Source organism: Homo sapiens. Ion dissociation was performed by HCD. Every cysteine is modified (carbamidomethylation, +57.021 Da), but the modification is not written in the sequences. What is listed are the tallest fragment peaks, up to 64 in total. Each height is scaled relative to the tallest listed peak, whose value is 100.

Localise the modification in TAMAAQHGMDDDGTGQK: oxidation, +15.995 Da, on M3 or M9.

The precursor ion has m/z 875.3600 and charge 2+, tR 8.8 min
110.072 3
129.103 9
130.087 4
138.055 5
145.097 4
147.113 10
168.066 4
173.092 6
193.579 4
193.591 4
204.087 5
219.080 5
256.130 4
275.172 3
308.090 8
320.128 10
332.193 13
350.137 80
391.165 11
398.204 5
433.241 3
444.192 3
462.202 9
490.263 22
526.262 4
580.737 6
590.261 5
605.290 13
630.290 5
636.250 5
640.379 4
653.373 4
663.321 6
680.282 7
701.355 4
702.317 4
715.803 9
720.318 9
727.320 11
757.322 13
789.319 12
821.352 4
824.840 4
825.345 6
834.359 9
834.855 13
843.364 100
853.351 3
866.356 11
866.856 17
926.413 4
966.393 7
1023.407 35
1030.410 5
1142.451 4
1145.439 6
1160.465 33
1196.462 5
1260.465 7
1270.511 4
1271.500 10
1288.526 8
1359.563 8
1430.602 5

The modification is on M3: TAM(ox)AAQHGMDDDGTGQK. Fits M3, not M9: b4 at 391.165, y10 at 1023.407 and y11 at 1160.465.

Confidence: 99%
Peaks accounted for: {"110.072": "Imm-H", "129.103": "y1-H2O", "130.087": "y1-NH3", "145.097": "a2", "147.113": "y1", "173.092": "b2", "219.080": "internal AM(ox)", "256.130": "b3-CH4SO", "275.172": "y2", "320.128": "b3", "332.193": "y3", "391.165": "b4", "398.204": "b5-CH4SO", "433.241": "y4", "444.192": "b5-H2O", "462.202": "b5", "490.263": "y5", "526.262": "b6-CH4SO", "580.737": "y11++", "590.261": "b6", "605.290": "y6", "636.250": "y12-NH3++", "663.321": "b7-CH4SO", "680.282": "y13++", "715.803": "y14++", "720.318": "y7", "727.320": "b7", "757.322": "y15-CH4SO++", "789.319": "y15++", "824.840": "y16++", "825.345": "y16++ isotope", "843.364": "p-CH4SO++", "866.356": "p-H2O++", "866.856": "p-NH3++", "966.393": "y9", "1023.407": "y10", "1030.410": "b10", "1142.451": "y11-H2O", "1145.439": "b11", "1160.465": "y11", "1196.462": "b12-CH4SO", "1260.465": "b12", "1270.511": "y12-H2O", "1271.500": "y12-NH3", "1288.526": "y12", "1359.563": "y13", "1430.602": "y14"}